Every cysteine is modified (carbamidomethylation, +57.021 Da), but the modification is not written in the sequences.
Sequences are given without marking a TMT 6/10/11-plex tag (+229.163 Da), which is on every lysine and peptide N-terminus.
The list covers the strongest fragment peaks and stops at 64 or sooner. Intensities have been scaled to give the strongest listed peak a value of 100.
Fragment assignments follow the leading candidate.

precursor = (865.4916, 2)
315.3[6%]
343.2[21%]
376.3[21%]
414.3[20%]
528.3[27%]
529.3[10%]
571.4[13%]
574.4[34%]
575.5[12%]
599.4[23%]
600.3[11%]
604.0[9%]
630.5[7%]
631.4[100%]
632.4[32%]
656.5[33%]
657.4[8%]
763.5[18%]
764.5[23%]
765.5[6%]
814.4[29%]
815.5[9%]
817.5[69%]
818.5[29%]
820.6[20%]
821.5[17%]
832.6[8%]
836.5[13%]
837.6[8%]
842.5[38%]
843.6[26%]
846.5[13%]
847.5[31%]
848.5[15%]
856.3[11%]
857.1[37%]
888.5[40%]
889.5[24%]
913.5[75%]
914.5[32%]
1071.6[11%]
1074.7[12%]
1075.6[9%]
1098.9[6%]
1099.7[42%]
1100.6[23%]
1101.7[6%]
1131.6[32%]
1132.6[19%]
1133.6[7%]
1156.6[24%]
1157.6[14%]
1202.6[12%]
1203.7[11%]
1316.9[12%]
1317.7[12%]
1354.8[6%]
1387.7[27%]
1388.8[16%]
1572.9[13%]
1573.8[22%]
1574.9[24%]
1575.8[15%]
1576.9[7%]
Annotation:
a1	315.3
b1	343.2
y1	376.3
b2	414.3
b3	528.3
b3 iso1	529.3
a4	571.4
y3	574.4
y3 iso1	575.5
b4	599.4
b4 iso1	600.3
y4	631.4
y4 iso1	632.4
b5	656.5
b5 iso1	657.4
a6	814.4
y5	817.5
y5 iso1	818.5
b6	842.5
b6 iso1	843.6
precursor-H2O(2+)	856.3
y6	888.5
y6 iso1	889.5
b7	913.5
b7 iso1	914.5
a8	1071.6
y7	1074.7
y7 iso1	1075.6
b8	1099.7
b8 iso1	1100.6
y8	1131.6
y8 iso1	1132.6
b9	1156.6
b9 iso1	1157.6
y9	1202.6
y9 iso1	1203.7
b11	1354.8
y11	1387.7
y11 iso1	1388.8
First choice: IANAGWAWGPTK
Assignment confidence: high, 99%
Mods: only the fixed ones
Elemental formula: C76[13C]8H126N18[15N]2O19
Explained intensity: 74%
Backbone bonds with an ion: 10 of 11
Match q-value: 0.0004
Measured neutral mass: 1728.969 Da

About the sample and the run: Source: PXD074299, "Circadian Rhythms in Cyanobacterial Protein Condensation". organism=Synechococcus elongatus PCC 7942 = FACHB-805. Conditions of this sample: strain: PCC 7942; time: dusk; extract: soluble supernatant fraction. The digestion used trypsin. The instrument was Orbitrap Fusion Lumos, and the fragmentation method was CID. Fragment tolerance: 0.5 m/z.